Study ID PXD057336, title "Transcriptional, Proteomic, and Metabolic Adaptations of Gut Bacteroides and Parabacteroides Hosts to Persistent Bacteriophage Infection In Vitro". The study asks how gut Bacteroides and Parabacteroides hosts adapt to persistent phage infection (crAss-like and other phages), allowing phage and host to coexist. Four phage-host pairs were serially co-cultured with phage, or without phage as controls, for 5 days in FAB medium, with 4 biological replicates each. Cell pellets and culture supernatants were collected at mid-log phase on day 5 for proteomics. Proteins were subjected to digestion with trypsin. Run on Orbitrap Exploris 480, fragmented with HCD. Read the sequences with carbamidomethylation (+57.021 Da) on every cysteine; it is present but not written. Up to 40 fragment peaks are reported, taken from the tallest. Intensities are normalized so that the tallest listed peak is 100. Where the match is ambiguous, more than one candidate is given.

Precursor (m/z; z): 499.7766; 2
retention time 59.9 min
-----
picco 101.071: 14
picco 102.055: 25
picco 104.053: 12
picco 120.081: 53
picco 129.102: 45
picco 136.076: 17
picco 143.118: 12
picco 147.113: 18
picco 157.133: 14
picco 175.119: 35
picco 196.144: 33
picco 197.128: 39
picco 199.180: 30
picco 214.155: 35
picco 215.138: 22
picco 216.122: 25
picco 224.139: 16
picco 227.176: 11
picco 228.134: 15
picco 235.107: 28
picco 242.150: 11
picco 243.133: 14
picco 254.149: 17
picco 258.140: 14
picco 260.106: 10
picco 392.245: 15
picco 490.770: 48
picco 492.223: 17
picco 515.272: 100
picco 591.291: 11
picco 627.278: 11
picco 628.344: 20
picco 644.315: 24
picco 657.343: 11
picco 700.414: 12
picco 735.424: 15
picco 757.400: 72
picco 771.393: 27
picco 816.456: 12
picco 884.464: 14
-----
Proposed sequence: QILEPGWR (very high)
PTMs: none | Chemical formula: C46H71N13O12 | Calculated monoisotopic mass: 997.5345 Da | Precursor error: +4.1 ppm | Backbone bonds with an ion: 4 of 7 | Measured neutral mass: 997.539 Da | Order not shown by the fragments: Q1-I2, P5-W7
Annotation: 175.119: y1, 515.272: y4, 258.140: y4^2, 644.315: y5, 757.400: y6, 242.150: b2, 224.139: b2-H2O, 101.071: a1, 214.155: a2, 490.770: p-H2O^2, 102.055: imm E